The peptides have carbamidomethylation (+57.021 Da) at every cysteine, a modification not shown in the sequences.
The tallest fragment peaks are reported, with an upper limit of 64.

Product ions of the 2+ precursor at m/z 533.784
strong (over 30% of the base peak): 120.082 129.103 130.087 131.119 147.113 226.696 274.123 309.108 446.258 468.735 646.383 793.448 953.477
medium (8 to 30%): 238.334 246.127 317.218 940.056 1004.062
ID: LCFTVEGIK
Reliability: 99%
Competing matches: -
Chemical formula: C48H79N11O14S
Theoretical neutral mass: 1065.5529 Da
Bond coverage: 6 of 8
Specificity: one end was not made by the enzyme
Residues the ladder does not order: T4-V5, G7-I8
Marked peaks:
- 120.082: F immonium
- 129.103: y1-H2O
- 130.087: y1-NH3
- 147.113: y1
- 246.127: a2
- 274.123: b2
- 317.218: y3
- 446.258: y4
- 646.383: y6
- 793.448: y7
- 953.477: y8

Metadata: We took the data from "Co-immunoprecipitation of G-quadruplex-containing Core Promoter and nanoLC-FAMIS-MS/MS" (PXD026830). The sample was obtained from Homo sapiens. Conditions of this sample: strain: HEK293T; material: nuclear extract; extract: pull-down with biotinylated G4-containing core promoter DNA; treatment: vehicle (DMSO). The peptides result from digestion with trypsin. Instrument: Orbitrap Exploris 480; fragmentation: HCD.